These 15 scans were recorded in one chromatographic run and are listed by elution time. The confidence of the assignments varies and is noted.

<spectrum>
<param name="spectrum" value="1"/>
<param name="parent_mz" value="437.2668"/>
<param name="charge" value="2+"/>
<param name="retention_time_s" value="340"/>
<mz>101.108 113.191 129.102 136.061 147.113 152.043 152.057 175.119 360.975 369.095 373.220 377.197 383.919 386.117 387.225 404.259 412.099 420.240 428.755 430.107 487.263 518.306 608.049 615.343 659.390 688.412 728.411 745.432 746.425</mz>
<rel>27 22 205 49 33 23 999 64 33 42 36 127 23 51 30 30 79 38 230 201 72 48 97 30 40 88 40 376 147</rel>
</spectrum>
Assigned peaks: a1 at 101.108; y1 at 175.119; y7 2+ at 373.220; y3 at 404.259; p-NH3 2+ at 428.755; y4 at 518.306; y6 at 688.412; y7-NH3 at 728.411; y7 at 745.432
First choice: KGGINKTR
Certainty: 95%
PTMs: none
Protein match: Large ribosomal subunit protein bL35 (rpmI, B2ULJ0)

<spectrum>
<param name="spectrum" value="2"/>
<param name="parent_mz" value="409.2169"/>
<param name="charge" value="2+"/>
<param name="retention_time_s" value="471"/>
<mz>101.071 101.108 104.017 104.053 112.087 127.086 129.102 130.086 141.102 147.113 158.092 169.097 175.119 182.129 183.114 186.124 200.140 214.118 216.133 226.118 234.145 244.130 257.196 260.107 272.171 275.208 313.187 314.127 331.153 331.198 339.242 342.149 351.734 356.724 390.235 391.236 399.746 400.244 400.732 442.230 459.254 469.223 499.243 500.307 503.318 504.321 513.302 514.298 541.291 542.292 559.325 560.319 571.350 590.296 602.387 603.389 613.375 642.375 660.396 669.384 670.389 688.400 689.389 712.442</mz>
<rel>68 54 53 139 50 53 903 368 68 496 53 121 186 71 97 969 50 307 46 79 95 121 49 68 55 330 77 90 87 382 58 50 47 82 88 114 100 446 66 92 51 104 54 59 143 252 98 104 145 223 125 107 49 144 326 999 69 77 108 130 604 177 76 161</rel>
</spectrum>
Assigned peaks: a1 at 101.071; immonium K at 101.108; immonium M at 104.053; y1-H2O at 129.102; y1-NH3 at 130.086; y1 at 147.113; a2 at 200.140; y2-H2O at 216.133; y2 at 234.145; y3-H2O at 313.187; y3 at 331.198; b3-NH3 at 342.149; y4-NH3 at 442.230; y4 at 459.254; b4-H2O at 469.223; y5 at 590.296
First choice: QVMQPSK
Certainty: 95%
PTMs: none
Protein match: Peptidase C39-like domain-containing protein (Amuc_0690, B2UPZ2)

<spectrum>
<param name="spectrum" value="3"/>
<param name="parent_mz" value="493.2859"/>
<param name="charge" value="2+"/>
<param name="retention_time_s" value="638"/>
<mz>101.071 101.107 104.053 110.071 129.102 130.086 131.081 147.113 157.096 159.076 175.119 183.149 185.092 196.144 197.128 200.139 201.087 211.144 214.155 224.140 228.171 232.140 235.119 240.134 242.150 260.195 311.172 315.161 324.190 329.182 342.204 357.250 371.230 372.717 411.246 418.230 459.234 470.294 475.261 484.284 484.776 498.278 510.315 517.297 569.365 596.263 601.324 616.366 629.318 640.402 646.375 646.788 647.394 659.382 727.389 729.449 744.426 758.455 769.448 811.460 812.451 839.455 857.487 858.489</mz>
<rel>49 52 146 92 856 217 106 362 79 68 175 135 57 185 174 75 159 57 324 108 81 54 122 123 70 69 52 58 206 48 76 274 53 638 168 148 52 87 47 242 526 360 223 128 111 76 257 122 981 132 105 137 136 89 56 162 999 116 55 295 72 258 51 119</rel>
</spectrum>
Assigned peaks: a1 at 101.071; immonium H at 110.071; y1 at 175.119; a2 at 214.155; b2-H2O at 224.140; b2 at 242.150; y5 2+ at 324.190; y6 2+ at 372.717; y3 at 411.246; b4-NH3 at 459.234; p-H2O 2+ at 484.284; p-NH3 2+ at 484.776; y4 at 510.315; y6 at 744.426; b7 at 811.460
First choice: QLPHVHVR
Certainty: 70%

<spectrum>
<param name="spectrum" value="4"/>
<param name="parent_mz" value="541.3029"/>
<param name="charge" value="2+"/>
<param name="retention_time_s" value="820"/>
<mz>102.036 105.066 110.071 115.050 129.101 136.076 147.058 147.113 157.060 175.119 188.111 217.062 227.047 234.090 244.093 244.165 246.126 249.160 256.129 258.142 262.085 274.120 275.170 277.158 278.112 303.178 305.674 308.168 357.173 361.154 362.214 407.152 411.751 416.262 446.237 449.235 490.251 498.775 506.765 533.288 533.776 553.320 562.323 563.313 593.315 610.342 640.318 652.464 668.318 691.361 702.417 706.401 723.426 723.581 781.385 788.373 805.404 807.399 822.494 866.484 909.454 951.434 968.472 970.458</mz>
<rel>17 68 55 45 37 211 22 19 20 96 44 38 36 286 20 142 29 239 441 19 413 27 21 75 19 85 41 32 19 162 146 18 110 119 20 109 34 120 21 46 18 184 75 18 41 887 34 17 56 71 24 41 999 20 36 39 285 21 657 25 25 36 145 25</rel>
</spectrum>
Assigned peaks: -
First choice: unassigned

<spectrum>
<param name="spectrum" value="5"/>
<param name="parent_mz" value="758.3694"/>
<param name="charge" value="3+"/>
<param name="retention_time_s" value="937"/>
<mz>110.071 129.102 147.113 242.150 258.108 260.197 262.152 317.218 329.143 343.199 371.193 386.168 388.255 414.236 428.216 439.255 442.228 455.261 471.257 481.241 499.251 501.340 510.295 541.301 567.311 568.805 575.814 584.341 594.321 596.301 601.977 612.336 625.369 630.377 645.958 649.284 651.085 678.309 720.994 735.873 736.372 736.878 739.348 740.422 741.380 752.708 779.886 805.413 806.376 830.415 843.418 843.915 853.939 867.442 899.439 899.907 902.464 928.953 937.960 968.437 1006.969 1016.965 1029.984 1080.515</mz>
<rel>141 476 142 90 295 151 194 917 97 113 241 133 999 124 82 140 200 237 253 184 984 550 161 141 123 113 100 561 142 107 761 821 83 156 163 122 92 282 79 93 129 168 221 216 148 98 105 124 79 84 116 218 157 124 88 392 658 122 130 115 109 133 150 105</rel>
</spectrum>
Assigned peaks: -
First choice: none found

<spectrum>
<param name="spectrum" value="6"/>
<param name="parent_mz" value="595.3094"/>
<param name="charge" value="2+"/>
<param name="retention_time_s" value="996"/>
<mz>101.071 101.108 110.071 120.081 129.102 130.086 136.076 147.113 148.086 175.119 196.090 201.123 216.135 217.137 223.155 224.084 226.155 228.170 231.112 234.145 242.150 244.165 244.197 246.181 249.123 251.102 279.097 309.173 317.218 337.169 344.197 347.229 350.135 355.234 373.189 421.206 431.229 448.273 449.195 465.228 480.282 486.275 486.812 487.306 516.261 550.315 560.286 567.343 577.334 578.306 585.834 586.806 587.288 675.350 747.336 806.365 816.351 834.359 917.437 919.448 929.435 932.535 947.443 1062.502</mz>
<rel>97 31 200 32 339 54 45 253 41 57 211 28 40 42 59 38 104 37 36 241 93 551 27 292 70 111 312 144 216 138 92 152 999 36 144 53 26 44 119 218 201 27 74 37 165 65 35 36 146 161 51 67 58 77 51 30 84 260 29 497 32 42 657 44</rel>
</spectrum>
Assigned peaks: -
First choice: unassigned

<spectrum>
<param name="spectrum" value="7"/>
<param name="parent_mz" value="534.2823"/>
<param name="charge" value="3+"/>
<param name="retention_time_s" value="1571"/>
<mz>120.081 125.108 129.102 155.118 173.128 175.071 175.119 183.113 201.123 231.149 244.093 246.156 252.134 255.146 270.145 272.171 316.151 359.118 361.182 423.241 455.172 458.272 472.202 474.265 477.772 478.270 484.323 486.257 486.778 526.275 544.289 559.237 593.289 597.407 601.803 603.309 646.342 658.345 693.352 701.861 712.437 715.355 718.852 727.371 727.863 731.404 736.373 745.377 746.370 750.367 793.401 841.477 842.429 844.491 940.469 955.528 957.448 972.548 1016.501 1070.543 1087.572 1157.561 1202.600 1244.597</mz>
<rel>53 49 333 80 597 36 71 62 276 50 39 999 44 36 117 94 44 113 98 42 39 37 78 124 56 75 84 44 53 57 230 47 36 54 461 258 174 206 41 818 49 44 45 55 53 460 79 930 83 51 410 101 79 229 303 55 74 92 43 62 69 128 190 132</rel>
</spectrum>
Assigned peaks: -
First choice: no peptide assigned
Part of the spectrum fits: LNEDIVIPR, 2+, precursor 534.81. Ions: y1 at 175.119; y2 at 272.171; b4 at 472.202; y4 at 484.323; y5 at 597.407; y6 at 712.437; y7 at 841.477

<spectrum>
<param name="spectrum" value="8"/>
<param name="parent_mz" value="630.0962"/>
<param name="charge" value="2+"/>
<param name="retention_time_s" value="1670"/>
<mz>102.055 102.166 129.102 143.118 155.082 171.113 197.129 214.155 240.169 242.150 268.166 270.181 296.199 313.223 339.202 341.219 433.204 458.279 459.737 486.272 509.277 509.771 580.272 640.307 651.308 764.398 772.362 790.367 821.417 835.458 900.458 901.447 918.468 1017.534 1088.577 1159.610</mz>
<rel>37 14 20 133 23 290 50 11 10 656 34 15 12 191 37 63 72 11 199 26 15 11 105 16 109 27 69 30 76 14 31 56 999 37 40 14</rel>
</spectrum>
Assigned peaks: -
First choice: no reliable match
Part of the spectrum fits: VAAVPGIAFGNDK, 2+, precursor 629.84. Ions: b2 at 171.113; b3 at 242.150; b4 at 341.219; y4 at 433.204; y5 at 580.272; y6 at 651.308; y7 at 764.398; y8 at 821.417; y9 at 918.468; y10 at 1017.534; y11 at 1088.577; y12 at 1159.610

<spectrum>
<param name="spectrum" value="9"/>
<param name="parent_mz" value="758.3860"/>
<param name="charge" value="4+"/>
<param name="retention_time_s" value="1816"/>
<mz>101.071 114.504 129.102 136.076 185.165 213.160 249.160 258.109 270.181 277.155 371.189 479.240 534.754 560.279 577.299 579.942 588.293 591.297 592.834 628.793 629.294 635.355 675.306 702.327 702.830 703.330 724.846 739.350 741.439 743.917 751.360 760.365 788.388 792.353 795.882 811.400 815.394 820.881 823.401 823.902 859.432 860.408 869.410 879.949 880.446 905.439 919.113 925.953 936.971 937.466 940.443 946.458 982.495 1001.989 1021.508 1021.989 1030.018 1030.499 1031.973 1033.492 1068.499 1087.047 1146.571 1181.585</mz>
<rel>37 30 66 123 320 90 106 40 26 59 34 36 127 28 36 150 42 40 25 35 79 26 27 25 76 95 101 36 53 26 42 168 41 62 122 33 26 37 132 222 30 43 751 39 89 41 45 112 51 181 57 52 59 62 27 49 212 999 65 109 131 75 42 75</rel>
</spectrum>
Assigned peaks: -
First choice: not identified

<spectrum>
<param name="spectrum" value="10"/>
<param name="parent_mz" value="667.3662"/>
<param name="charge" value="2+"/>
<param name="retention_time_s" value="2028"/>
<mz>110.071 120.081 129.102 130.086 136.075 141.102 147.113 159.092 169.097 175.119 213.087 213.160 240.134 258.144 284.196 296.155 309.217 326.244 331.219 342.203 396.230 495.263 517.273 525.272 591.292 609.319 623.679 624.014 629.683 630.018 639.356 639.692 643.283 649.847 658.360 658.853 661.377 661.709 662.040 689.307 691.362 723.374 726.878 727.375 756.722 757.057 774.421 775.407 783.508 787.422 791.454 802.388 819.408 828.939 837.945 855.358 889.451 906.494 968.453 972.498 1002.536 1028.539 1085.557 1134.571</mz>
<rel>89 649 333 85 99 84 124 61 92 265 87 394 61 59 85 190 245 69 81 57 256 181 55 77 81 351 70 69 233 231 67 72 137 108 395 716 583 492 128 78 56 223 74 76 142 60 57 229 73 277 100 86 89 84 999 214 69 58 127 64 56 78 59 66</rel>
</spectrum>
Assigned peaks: -
First choice: no confident match

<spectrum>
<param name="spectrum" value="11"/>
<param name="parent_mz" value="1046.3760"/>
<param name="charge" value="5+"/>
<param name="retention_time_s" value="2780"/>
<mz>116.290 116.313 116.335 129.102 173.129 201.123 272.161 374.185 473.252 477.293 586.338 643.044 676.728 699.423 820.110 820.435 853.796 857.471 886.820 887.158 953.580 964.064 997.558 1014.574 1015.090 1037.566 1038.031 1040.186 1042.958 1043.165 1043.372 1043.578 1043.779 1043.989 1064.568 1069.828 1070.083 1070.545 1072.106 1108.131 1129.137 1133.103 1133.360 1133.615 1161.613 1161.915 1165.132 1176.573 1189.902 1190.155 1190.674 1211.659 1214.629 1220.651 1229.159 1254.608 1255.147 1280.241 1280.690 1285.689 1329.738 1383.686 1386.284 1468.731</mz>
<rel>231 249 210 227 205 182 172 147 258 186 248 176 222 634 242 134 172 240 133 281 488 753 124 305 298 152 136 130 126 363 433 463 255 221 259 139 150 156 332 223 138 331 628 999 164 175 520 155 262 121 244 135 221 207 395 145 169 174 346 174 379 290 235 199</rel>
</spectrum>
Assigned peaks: -
First choice: unknown

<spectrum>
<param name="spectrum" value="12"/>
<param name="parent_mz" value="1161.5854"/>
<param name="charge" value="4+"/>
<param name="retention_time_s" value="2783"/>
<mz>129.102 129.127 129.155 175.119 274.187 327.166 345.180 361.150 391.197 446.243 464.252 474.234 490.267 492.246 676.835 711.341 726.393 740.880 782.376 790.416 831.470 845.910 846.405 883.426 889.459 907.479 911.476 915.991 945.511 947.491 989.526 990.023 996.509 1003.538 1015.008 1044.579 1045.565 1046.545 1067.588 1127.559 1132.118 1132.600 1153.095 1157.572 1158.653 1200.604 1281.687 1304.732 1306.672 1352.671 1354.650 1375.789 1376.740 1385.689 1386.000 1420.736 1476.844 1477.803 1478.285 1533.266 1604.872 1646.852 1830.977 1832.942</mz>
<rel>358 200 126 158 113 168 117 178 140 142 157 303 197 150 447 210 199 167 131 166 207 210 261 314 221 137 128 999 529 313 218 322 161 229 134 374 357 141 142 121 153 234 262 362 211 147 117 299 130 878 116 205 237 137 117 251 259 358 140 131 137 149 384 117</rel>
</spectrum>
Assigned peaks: -
First choice: none found
Part of the spectrum fits: SGISFPEGATAFLVNGNSSLVVR, 2+, precursor 1161.61. Ions: y1 at 175.119; y2 at 274.187; b4 at 345.180; b5 at 492.246; y8 at 831.470; b9 at 846.405; y9 at 945.511; y10 at 1044.579; y12 at 1304.732; y16 at 1604.872; y18 at 1830.977

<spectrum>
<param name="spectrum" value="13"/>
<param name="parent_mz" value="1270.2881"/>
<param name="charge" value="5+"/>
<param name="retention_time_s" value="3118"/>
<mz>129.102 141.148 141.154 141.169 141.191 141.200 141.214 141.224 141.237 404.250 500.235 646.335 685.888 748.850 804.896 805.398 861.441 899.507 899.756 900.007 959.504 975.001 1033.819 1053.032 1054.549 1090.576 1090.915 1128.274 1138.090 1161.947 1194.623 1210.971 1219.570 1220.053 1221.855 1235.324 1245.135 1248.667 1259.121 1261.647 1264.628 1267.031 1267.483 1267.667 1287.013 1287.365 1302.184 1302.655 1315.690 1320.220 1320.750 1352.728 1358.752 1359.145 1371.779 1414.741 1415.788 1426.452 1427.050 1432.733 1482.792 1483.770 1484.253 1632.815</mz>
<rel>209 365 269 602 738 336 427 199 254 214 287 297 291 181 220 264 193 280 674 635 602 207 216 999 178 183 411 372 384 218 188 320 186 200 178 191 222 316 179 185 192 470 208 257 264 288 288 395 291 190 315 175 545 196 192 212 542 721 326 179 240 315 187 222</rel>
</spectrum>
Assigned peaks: -
First choice: unidentified

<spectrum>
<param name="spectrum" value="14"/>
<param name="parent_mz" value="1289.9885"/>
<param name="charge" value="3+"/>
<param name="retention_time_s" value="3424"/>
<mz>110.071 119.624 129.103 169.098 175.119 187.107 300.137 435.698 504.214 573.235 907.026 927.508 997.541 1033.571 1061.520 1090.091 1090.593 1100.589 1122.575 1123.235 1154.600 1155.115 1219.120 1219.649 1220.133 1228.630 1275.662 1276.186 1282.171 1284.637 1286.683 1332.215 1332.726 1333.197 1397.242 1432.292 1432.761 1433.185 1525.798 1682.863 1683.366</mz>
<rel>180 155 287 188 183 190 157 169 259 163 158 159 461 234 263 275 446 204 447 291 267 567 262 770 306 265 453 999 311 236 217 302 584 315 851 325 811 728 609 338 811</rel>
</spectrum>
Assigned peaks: b2-H2O at 169.098; y1 at 175.119; b2 at 187.107; b3-H2O at 300.137; b5 at 504.214; y18 2+ at 997.541; y20 2+ at 1090.091; y20 2+ isotope at 1090.593; y10 at 1100.589; y21 2+ at 1154.600; y22 2+ at 1219.120; y23 2+ at 1275.662; y24 2+ at 1332.215; y24 2+ isotope at 1332.726; y30 2+ at 1682.863; y30 2+ isotope at 1683.366
First choice: VSMGEPSMWAEILEENAPAVLERLDEALSQLGQVR
Certainty: 90%
PTMs: none
Protein match: Prephenate dehydrogenase (Amuc_0337, B2UMX0)

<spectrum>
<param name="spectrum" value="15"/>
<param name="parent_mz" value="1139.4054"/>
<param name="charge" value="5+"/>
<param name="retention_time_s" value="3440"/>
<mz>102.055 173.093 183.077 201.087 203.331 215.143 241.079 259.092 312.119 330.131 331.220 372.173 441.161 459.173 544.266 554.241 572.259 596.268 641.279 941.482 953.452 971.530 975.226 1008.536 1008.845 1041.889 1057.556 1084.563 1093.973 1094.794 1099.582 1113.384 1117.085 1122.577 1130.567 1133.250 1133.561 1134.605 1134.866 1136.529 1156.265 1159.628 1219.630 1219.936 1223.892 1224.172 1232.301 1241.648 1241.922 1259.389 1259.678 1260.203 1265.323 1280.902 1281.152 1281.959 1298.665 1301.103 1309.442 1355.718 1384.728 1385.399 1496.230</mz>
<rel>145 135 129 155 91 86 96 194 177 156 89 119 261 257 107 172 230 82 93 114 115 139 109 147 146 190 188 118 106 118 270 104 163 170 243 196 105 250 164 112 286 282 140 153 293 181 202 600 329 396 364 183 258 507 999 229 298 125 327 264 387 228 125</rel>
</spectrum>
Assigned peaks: -
First choice: unidentified

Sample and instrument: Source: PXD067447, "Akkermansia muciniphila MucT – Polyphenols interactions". The sample was taken from Akkermansia muciniphila ATCC BAA-835. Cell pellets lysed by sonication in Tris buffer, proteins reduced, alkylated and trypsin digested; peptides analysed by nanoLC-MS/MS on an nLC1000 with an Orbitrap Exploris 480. Experimental condition: strain: MucT (ATCC BAA-835); material: cells; medium: basal medium; treatment: vehicle control; time: 12 h. Digested with trypsin. Which instrument and fragmentation? Orbitrap Exploris 480 and HCD.